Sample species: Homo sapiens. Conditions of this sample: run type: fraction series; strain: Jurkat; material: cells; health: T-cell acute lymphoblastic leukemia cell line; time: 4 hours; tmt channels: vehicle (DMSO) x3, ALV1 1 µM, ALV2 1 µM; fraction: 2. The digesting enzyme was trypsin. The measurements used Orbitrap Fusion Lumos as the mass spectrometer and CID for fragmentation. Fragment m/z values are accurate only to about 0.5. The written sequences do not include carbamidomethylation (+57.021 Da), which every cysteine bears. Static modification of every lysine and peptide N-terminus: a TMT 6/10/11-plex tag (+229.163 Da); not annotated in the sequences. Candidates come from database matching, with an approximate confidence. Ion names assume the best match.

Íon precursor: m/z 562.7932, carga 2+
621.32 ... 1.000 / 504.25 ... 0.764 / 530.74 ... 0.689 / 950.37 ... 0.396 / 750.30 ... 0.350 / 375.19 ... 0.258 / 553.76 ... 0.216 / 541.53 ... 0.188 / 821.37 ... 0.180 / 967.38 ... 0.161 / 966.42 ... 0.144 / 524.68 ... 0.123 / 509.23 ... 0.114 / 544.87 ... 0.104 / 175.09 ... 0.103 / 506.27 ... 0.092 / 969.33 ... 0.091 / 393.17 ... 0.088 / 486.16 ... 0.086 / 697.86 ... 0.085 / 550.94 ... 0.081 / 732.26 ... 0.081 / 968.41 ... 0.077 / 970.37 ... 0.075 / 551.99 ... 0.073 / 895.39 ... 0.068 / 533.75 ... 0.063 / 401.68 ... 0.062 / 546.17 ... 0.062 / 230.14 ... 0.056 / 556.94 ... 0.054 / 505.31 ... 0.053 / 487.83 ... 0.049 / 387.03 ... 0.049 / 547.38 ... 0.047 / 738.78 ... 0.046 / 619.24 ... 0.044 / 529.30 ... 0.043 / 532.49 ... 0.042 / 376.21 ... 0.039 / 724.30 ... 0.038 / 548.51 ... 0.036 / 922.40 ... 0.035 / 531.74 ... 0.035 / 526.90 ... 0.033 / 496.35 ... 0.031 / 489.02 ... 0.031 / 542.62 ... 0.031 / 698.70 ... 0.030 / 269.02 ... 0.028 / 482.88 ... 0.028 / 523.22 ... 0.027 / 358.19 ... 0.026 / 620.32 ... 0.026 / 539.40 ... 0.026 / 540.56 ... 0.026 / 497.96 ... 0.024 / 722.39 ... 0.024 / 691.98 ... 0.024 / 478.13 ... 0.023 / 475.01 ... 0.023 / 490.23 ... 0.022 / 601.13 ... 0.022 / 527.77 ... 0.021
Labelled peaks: 175.09 y1+; 375.19 y3+; 376.21 y3+ isotope; 393.17 b1+; 486.16 y4-H2O+; 504.25 y4+; 505.31 y4+ isotope; 506.27 b2+; 553.76 p-H2O++; 601.13 y5-H2O+; 619.24 y5+; 621.32 b3+; 722.39 a4+; 732.26 y6+; 750.30 b4+; 821.37 b5+; 922.40 a6+; 950.37 b6+
Best candidate: YLDEAER - near certain
Modified residues: only the fixed ones
Calculated mass: 1123.5712 Da
Share of listed intensity explained: 54%
Backbone bonds with an ion: 6 of 6
Protein match: SWI/SNF-related matrix-associated actin-dependent regulator of chromatin subfamily E member 1-related (HMG20B, Q9P0W2)
Position in protein: 119-125
Observed mass: 1123.572 Da
Order not fixed by the main ion series: none